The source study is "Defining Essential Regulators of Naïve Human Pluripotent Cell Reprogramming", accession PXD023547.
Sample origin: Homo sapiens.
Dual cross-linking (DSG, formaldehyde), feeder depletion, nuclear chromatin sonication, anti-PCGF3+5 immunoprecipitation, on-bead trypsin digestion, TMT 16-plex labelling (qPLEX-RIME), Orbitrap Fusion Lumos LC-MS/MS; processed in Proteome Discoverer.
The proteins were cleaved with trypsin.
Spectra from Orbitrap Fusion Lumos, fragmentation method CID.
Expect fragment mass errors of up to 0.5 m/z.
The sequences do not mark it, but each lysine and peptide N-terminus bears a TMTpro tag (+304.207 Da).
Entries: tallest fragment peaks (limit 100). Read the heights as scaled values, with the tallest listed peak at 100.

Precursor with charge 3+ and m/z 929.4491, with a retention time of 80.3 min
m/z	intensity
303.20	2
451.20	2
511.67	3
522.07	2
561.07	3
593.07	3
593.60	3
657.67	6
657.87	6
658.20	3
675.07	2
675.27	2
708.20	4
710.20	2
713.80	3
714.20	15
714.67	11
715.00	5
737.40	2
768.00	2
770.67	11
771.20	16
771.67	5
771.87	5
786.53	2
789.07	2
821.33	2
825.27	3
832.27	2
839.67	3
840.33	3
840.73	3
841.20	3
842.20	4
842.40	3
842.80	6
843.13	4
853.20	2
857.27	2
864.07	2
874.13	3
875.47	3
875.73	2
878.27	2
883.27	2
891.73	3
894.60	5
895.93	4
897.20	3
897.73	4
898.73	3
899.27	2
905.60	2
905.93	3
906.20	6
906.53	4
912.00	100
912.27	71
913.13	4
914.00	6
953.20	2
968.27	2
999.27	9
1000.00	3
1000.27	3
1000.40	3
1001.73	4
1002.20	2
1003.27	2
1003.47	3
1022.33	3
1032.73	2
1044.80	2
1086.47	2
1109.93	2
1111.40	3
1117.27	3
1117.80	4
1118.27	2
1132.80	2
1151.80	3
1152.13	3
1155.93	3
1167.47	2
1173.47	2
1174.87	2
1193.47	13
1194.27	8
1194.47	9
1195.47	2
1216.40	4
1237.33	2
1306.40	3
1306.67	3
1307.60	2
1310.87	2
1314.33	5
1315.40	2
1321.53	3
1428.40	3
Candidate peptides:
* EQQNAFYEILN(deam)MPN(deam)LNEEQR - very low
* EQQNAFYEILNMPN(deam)LN(deam)EEQR - very low
Fragment ions (top candidate):
y2 303.20
y5 675.27
b9^2 714.20
b10^2 771.20
b5 875.47